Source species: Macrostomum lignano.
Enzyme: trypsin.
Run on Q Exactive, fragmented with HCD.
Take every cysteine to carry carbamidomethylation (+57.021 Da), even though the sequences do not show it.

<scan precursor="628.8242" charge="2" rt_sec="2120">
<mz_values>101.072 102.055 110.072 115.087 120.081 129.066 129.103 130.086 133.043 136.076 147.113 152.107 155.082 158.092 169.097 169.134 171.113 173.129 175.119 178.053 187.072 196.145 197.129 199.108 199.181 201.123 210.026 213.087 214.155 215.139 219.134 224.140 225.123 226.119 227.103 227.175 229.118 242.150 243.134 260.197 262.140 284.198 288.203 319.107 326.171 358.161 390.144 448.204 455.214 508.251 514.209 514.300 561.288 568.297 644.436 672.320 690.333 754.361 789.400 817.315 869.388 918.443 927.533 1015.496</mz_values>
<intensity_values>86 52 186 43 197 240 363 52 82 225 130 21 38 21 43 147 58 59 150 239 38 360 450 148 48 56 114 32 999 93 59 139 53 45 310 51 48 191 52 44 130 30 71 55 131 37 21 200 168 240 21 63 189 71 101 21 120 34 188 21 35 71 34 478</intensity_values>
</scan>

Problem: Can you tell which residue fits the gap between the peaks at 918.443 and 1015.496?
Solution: Between the peaks lies a gap of 97.053, matching proline (P), for which the residue mass is 97.053.

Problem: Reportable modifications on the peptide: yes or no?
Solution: The answer is no.

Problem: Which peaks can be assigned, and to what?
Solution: y1 +K (147.113), y2 +D (262.140), y4 +GE (448.204), y5 +I (561.288), y6 +E (690.333), y7 +V (789.400), y8 +E (918.443), y9 +P (1015.496), y9++ (508.251), b2 +QI (242.150), y1-H2O (129.103), y1-NH3 (130.086), y6-H2O (672.320), b2-H2O (224.140), b2-NH3 (225.123), a1 (101.072), a2 (214.155), int PEV (326.171), int EVE (358.161), int PEVE (455.214), int PEVEI (568.297), immonium E (102.055)

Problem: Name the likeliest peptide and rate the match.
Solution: QIPEVEIGEDK
Confidence in the match: 0.99

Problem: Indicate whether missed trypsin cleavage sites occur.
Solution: No site was missed.

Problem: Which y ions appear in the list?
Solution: y1, y2, y4, y5, y6, y7, y8 and y9.

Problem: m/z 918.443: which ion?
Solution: The identity of the m/z 918.443 peak is y8: the last 8 residues (EVEIGEDK), charge 1+.

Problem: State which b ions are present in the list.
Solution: b2.